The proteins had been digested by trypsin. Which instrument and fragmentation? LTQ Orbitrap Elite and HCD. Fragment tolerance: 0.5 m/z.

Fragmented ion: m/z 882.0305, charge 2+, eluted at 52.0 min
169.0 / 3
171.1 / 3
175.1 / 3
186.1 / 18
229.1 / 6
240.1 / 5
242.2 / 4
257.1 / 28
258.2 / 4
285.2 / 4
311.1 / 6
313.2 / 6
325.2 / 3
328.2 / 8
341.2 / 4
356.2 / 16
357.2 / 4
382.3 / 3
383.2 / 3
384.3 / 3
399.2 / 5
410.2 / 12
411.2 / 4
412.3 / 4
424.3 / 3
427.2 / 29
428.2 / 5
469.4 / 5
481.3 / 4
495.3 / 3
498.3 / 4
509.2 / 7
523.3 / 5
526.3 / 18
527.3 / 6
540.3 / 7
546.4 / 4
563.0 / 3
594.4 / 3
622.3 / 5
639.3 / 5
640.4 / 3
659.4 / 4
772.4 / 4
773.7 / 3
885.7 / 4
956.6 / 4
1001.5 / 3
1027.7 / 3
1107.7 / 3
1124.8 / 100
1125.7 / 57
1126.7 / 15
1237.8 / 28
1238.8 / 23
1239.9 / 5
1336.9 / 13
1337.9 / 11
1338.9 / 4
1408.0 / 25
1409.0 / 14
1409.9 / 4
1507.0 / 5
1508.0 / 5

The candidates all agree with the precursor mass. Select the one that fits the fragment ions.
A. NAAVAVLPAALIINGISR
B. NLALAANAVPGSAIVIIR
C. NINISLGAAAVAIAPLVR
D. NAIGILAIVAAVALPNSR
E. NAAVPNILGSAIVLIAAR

A = NAAVAVLPAALIINGISR.

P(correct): 99%
Fragment assignments: y11+ 1124.8 | y11+ 13C 1125.7 | b5+ 427.2 | b3+ 257.1 | y12+ 1237.8 | y14+ 1408.0 | y12+ 13C 1238.8 | b6+ 526.3 | b2+ 186.1 | b4+ 356.2 | y14+ 13C 1409.0 | y13+ 1336.9 | b5-NH3+ 410.2 | y13+ 13C 1337.9 | a4+ 328.2 | b6-NH3+ 509.2 | a3+ 229.1 | b6+ 13C 527.3 | y15+ 1507.0 | b7-NH3+ 622.3 | b5+ 13C 428.2 | b3-NH3+ 240.1 | a5+ 399.2 | y15+ 13C 1508.0 | b7+ 639.3 | y5+ 546.4 | y8+ 885.7 | y6+ 659.4 | a6+ 498.3 | b5-NH3+ 13C 411.2 | y7+ 772.4 | y9+ 956.6 | y1+ 175.1 | y10+ 1027.7 | b2-NH3+ 169.0 | y11++ 563.0 | y11-NH3+ 1107.7